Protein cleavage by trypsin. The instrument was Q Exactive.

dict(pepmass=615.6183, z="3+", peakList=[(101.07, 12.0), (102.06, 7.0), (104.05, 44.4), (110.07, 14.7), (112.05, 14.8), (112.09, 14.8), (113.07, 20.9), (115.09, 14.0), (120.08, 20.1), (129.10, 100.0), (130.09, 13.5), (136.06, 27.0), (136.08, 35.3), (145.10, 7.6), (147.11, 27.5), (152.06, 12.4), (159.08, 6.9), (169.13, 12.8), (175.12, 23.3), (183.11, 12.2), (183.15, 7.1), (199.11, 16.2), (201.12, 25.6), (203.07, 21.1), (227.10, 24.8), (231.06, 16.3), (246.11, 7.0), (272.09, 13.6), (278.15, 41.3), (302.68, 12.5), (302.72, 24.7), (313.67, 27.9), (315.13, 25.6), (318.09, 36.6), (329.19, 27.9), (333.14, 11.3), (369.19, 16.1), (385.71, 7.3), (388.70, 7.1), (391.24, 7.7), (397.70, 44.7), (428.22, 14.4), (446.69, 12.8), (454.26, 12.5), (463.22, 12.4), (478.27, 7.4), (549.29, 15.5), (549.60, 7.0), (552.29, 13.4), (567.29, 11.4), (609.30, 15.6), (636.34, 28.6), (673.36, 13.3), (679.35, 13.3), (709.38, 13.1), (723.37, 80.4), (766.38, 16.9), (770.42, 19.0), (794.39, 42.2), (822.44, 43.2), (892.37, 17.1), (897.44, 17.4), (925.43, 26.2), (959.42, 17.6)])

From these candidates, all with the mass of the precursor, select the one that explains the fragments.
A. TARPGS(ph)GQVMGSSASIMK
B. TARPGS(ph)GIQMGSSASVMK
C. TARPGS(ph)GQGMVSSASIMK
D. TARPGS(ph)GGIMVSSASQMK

C, which is TARPGS(ph)GQGMVSSASIMK. Matched b and y ions: 7 for A, 4 for B, 10 for C and 3 for D.

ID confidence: confident, 98%
Assignments: y1-H2O at 129.10; y7 at 723.37; b9-H3PO4^2+ at 397.70; imm(M) at 104.05; y8 at 822.44; b9-H3PO4 at 794.39; y2 at 278.15; y6 at 636.34; b3 at 329.19; y1 at 147.11; b10-H3PO4 at 925.43; b9 at 892.37; b8-H3PO4^2+ at 369.19; b7-H3PO4 at 609.30; imm(R-NH3) at 112.09; y1-NH3 at 130.09; b6-H3PO4 at 552.29; b9^2+ at 446.69; b10-H3PO4^2+ at 463.22; imm(Q) at 101.07; internal-SSAS at 333.14; y3 at 391.24; a2 at 145.10; y4 at 478.27; internal-SSA at 246.11